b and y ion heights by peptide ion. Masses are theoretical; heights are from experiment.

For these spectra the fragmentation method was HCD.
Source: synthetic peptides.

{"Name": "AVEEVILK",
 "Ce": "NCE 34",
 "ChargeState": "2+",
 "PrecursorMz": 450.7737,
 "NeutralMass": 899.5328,
 "ions": [[147.113,100,"y1"],[171.113,28,"b2"],[260.197,84,"y2"],[373.281,11,"y3"],[472.349,10,"y4"],[601.392,11,"y5"],[730.435,38,"y6"]]}

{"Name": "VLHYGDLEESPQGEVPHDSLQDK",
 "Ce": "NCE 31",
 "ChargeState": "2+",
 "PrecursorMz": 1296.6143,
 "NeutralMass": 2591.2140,
 "ions": [[147.113,8,"y1"],[350.219,35,"b3"],[390.198,4,"y3"],[503.282,13,"y4"],[513.282,14,"b4"],[590.314,29,"y5"],[685.330,27,"b6"],[705.341,8,"y6"],[798.414,4,"b7"],[927.457,8,"b8"],[939.453,100,"y8"],[1001.961,3,"b18^2"],[1038.521,13,"y9"],[1056.500,11,"b9"],[1166.048,6,"b21^2"],[1167.564,3,"y10"],[1190.538,11,"y21^2"],[1223.562,14,"b22^2"],[1247.080,16,"y22^2"],[1449.697,1,"y13"],[1536.729,6,"y14"],[1653.776,29,"b15"],[1665.771,4,"y15"],[1794.814,6,"y16"],[1907.898,4,"y17"]]}

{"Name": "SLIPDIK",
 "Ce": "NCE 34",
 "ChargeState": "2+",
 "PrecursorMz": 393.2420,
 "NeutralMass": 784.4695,
 "ions": [[147.113,43,"y1"],[201.123,61,"b2"],[260.197,100,"y2"],[375.224,20,"y3"],[411.260,10,"b4"],[472.277,72,"y4"],[585.361,23,"y5"]]}

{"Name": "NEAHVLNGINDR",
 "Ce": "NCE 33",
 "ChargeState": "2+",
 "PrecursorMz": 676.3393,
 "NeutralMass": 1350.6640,
 "ions": [[175.119,100,"y1"],[244.093,26,"b2"],[315.130,14,"b3"],[452.189,36,"b4"],[519.278,17,"y9^2"],[551.257,15,"b5"],[554.797,7,"y10^2"],[574.294,29,"y5"],[688.337,23,"y6"],[801.421,84,"y7"],[900.490,57,"y8"],[1037.549,25,"y9"],[1108.586,14,"y10"]]}

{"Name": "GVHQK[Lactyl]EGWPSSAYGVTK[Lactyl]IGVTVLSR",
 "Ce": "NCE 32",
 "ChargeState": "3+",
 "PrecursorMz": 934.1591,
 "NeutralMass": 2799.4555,
 "ions": [[157.097,12,"b2"],[175.119,100,"y1"],[262.151,9,"y2"],[294.156,4,"b3"],[375.235,10,"y3"],[497.741,1,"b8^2"],[522.824,1,"y9^2"],[575.351,12,"y5"],[589.783,3,"b10^2"],[622.331,5,"b5"],[668.818,4,"b12^2"],[674.420,7,"y6"],[731.441,44,"y7"],[750.349,1,"b13^2"],[751.373,10,"b6"],[778.860,2,"b14^2"],[808.395,3,"b7"],[828.394,4,"b15^2"],[844.525,26,"y8"],[878.918,3,"b16^2"],[904.002,1,"y17^2"],[978.976,4,"b17^2"],[994.474,16,"b8"],[1044.641,12,"y9"],[1145.689,19,"y10"],[1178.559,2,"b10"],[1190.131,1,"y21^2"],[1213.621,1,"b22^2"],[1244.757,4,"y11"],[1265.591,1,"b11"],[1301.779,12,"y12"],[1322.690,1,"y23^2"],[1336.628,1,"b12"],[1464.842,1,"y13"],[1499.691,2,"b13"],[1655.781,1,"b15"]]}

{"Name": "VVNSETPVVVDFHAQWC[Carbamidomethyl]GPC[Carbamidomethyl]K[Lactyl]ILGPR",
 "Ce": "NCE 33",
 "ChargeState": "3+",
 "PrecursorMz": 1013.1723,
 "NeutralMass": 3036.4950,
 "ions": [[175.119,14,"y1"],[199.144,100,"b2"],[272.172,28,"y2"],[313.187,45,"b3"],[329.193,51,"y3"],[400.219,15,"b4"],[442.277,43,"y4"],[529.262,5,"b5"],[555.361,21,"y5"],[615.310,7,"y10^2"],[630.309,7,"b6"],[727.362,4,"b7"],[755.477,13,"y6"],[1007.475,24,"y16^2"],[1069.582,41,"y9"],[1106.543,5,"y18^2"],[1139.594,4,"b11"],[1156.077,3,"y19^2"],[1204.604,3,"y20^2"],[1420.186,6,"y24^2"],[1469.721,7,"y25^2"],[2013.942,20,"y16"]]}

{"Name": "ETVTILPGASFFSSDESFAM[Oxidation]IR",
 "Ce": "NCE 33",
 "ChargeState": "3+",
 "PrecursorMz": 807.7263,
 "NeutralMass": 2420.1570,
 "ions": [[175.119,47,"y1"],[231.098,24,"b2"],[288.203,31,"y2"],[327.176,3,"y5^2"],[330.166,12,"b3"],[431.214,24,"b4"],[435.238,28,"y3"],[506.276,54,"y4"],[544.298,27,"b5"],[653.344,44,"y5"],[657.382,22,"b6"],[740.376,80,"y6"],[869.419,48,"y7"],[882.898,37,"y16^2"],[939.441,8,"y17^2"],[969.525,5,"b10"],[984.445,42,"y8"],[1071.478,58,"y9"],[1158.510,100,"y10"],[1305.578,47,"y11"],[1452.646,14,"y12"],[1539.678,9,"y13"],[1667.737,6,"y15"],[1764.790,3,"y16"]]}

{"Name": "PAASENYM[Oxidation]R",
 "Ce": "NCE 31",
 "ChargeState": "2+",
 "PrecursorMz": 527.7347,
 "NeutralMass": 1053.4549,
 "ions": [[169.097,100,"b2"],[175.119,15,"y1"],[240.134,33,"b3"],[322.154,3,"y2"],[327.166,6,"b4"],[408.171,1,"y6^2"],[443.690,1,"y7^2"],[456.209,3,"b5"],[485.218,4,"y3"],[570.252,1,"b6"],[599.261,13,"y4"],[728.303,13,"y5"],[815.335,33,"y6"],[880.351,1,"b8"],[886.372,57,"y7"],[957.409,41,"y8"]]}

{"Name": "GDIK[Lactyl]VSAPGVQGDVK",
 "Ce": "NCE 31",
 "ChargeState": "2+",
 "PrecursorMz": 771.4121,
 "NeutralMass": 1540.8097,
 "ions": [[147.113,10,"y1"],[173.056,1,"b2"],[246.181,7,"y2"],[286.140,17,"b3"],[361.208,3,"y3"],[400.219,3,"y8^2"],[418.230,9,"y4"],[449.237,1,"b9^2"],[486.256,29,"b4"],[546.288,10,"y5"],[585.324,10,"b5"],[628.846,1,"y12^2"],[645.357,6,"y6"],[672.356,1,"b6"],[685.388,1,"y13^2"],[698.359,1,"b14^2"],[702.378,6,"y7"],[799.431,100,"y8"],[870.468,22,"y9"],[957.500,76,"y10"],[1056.568,46,"y11"],[1124.595,1,"b11"],[1256.684,4,"y12"]]}

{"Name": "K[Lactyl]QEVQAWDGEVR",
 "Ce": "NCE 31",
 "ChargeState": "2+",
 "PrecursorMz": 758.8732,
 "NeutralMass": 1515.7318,
 "ions": [[175.119,31,"y1"],[274.187,32,"y2"],[329.182,100,"b2"],[403.230,4,"y3"],[458.225,81,"b3"],[460.251,68,"y4"],[480.730,1,"y8^2"],[557.293,26,"b4"],[557.762,1,"b9^2"],[575.278,33,"y5"],[658.815,1,"y11^2"],[685.352,5,"b5"],[756.389,4,"b6"],[761.358,41,"y6"],[832.395,74,"y7"],[960.453,84,"y8"],[1057.495,3,"b8"],[1059.522,55,"y9"],[1188.564,96,"y10"],[1243.559,1,"b10"],[1316.623,14,"y11"]]}

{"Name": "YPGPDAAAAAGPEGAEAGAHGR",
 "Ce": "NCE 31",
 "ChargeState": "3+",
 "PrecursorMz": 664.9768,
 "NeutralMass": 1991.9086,
 "ions": [[175.119,100,"y1"],[232.140,12,"y2"],[261.123,7,"b2"],[284.651,12,"y6^2"],[318.145,11,"b3"],[349.172,2,"y7^2"],[369.199,29,"y3"],[384.691,8,"y8^2"],[413.202,23,"y9^2"],[415.198,15,"b4"],[440.236,9,"y4"],[497.258,48,"y5"],[526.249,36,"y11^2"],[530.225,8,"b5"],[554.760,2,"y12^2"],[568.295,74,"y6"],[590.279,30,"y13^2"],[661.316,49,"y15^2"],[672.299,7,"b7"],[697.338,39,"y7"],[732.353,8,"y17^2"],[743.336,11,"b8"],[768.375,21,"y8"],[814.373,32,"b9"],[825.396,56,"y9"],[838.393,3,"y19^2"],[885.410,55,"b10"],[915.430,21,"y21^2"],[942.432,60,"b11"],[954.439,33,"y10"],[1051.492,3,"y11"],[1108.513,11,"y12"],[1168.527,1,"b13"],[1179.550,7,"y13"],[1250.587,5,"y14"],[1296.585,6,"b15"]]}